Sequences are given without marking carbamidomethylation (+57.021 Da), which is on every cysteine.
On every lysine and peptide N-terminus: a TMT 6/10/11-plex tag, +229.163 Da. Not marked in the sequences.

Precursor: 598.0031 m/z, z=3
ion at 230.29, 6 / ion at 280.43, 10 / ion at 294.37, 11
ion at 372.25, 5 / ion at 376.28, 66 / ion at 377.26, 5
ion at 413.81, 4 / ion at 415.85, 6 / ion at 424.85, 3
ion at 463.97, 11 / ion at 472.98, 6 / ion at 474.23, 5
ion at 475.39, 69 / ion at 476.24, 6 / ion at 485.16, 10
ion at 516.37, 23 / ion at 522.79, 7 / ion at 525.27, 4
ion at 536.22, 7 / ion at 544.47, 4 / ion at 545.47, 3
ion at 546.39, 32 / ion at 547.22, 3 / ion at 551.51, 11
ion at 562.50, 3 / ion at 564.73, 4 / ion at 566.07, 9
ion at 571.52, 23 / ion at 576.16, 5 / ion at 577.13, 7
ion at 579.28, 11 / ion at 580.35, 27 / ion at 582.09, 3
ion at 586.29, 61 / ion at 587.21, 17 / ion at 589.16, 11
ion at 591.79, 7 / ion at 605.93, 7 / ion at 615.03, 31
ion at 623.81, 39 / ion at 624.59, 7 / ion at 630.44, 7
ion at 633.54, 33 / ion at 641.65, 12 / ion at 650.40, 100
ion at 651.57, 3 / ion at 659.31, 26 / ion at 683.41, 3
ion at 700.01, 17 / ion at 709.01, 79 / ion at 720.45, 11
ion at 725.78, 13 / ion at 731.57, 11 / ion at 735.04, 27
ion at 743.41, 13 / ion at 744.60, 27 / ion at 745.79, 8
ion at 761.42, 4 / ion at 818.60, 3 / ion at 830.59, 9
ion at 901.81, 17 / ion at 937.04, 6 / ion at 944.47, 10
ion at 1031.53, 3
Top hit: SGQQLSNSQSAVK (prob. 99%)
Modifications: only the fixed ones
Formula: C69[13C]8H132N20[15N]2O26
Mass error: -1.0 ppm
Explained intensity: 63%
From protein: FHA domain-containing protein (PAPYR_3376, A0ABQ8UMF7)
Position in protein: 211-223
Fragment ions:
376.28,y1
377.26,y1 iso1
424.85,y6(2+)
463.97,b7-H2O(2+)
475.39,y2
476.24,y2 iso1
516.37,b8(2+) or y8-H2O(2+)
525.27,y8(2+)
546.39,y3
547.22,y3 iso1
571.52,b9-H2O(2+)
580.35,b9(2+)
582.09,y9(2+)
615.03,b10-H2O(2+)
623.81,b10(2+)
630.44,b4
633.54,y4
650.40,b11-H2O(2+)
659.31,b11(2+)
700.01,b12-H2O(2+)
709.01,b12(2+)
743.41,b5
761.42,y5
830.59,b6 or y6-H2O
944.47,b7
1031.53,b8

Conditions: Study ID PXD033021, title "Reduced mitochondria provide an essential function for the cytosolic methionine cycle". Sample: Paratrimastix pyriformis. Sample conditions: material: cells; tmt channels: differential centrifugation subcellular fractions (LOPIT). Peptides were generated by digestion with trypsin. Data were collected with CID fragmentation on Orbitrap Fusion. Fragment tolerance: 0.5 m/z.